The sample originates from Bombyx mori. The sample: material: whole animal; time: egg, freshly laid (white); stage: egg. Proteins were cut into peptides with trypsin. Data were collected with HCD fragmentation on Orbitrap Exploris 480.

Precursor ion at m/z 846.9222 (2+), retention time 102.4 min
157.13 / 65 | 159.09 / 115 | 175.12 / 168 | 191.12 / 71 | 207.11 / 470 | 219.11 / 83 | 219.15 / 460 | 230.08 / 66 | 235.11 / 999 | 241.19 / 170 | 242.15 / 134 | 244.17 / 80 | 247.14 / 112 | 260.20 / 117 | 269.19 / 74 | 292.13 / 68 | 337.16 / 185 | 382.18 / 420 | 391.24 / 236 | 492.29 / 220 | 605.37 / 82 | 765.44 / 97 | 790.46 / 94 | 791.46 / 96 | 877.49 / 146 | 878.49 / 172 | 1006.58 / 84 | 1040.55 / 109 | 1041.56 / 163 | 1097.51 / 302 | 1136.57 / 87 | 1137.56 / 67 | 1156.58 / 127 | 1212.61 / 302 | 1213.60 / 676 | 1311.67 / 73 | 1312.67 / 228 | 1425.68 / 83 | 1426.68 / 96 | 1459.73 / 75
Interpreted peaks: 191.12 int. AF-28, 207.11 a2, 219.11 int. AF, 219.15 int. FV-28, 235.11 b2, 242.15 int. QI, 247.14 int. FV, 260.20 y2, 382.18 b3, 391.24 y3, 492.29 y4, 605.37 y5, 790.46 y7, 791.46 y7 isotope, 877.49 y8, 1040.55 y9, 1137.56 y10-18, 1212.61 y11, 1311.67 y12
Suggested sequence: YAFVGDYSGQITMLK [confident]
Modified residues: none
Bond coverage: 10 of 14
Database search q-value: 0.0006
Source protein: FYVE-type domain-containing protein (A0A8R2LUL6)
Order not shown by the fragments: Y1-A2, G5-D6, G9-Q10, L14-K15